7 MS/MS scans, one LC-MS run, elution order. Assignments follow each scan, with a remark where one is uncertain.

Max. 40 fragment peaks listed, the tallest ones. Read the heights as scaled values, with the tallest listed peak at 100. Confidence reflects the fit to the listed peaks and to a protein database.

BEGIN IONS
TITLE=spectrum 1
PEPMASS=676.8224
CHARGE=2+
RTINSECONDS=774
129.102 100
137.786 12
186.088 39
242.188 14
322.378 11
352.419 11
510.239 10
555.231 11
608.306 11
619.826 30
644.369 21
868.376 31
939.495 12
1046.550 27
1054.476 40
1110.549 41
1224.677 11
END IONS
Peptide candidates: {"ANISVSGESMTEK": "highly likely, 90%"}
Modifications: none; Mass error: +1.0 ppm
Ion assignments:
868.376: y8
1054.476: y10 +SV
186.088: b2 +AN
129.102: y1-H2O

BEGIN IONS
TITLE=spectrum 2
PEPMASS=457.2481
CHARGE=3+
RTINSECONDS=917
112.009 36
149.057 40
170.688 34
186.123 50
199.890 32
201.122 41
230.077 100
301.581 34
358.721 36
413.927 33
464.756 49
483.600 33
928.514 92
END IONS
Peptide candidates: {"IDNVPDIKDVNK": "about even, 60%"}
Ion assignments:
358.721: y6++
928.514: y8 +PD
464.756: y8++
201.122: a2

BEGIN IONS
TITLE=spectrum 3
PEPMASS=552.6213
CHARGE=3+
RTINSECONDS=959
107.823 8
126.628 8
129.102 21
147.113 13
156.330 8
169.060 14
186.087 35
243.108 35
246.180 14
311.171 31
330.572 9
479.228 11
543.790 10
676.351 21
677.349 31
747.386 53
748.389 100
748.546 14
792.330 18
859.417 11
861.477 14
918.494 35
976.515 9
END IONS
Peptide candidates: none found

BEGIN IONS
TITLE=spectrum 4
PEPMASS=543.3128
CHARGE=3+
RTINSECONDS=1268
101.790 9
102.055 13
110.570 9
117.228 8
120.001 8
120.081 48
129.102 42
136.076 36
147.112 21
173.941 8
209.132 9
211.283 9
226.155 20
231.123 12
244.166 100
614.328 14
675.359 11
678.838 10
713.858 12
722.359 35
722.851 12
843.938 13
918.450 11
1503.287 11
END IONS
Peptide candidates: unassigned

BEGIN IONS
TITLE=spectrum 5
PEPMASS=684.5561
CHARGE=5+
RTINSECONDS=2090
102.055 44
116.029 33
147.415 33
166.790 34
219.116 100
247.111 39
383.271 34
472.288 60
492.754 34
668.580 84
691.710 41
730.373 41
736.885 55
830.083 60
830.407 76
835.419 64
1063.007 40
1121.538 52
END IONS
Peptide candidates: no peptide assigned

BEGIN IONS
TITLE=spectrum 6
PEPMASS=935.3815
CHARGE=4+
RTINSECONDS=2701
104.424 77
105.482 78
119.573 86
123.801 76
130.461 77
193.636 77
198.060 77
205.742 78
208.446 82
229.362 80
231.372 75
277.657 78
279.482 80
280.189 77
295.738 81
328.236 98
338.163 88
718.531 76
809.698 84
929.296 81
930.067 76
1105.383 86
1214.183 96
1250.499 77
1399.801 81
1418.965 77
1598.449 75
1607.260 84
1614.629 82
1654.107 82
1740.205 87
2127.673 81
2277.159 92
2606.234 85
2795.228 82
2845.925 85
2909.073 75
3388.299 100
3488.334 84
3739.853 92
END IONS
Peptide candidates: not identified

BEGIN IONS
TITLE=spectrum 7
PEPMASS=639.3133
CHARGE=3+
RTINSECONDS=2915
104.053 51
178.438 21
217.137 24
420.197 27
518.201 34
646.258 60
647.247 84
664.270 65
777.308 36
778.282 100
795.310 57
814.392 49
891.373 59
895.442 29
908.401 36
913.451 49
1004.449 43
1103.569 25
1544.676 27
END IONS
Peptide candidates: not identified

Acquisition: Taxon: Eubacterium maltosivorans. Recorded for this sample: material: cells; medium: basal medium with 2.5 g/L peptone and 2.5 g/L yeast extract; time: late exponential phase. Cleaved with trypsin. For these measurements the instrument was Orbitrap Exploris 480 and fragmentation was done by HCD.